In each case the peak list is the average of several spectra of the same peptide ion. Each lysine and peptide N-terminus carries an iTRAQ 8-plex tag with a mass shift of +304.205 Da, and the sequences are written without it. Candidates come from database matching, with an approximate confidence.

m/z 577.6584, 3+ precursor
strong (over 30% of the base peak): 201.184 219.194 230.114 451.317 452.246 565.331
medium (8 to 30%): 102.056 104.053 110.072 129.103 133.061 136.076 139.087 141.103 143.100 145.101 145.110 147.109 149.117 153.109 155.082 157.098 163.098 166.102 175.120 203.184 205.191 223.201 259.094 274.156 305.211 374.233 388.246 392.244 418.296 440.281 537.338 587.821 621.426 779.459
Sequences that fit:
1. M[Oxidation]IPGFEDGIK - 90%
Mods: oxidation on M1
Calculated monoisotopic mass: 1729.9534 Da
Protein: Trigger factor (tig, P0A850)
Protein positions: 194-203
Organism: Escherichia coli
Matched peaks:
mz,ion
102.056,immonium E
104.053,immonium M
305.211,tag ion
451.317,y1
452.246,b1
537.338,a2
565.331,b2
621.426,y3

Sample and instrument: The origin of the sample is Escherichia coli. Ions fragmented via HCD.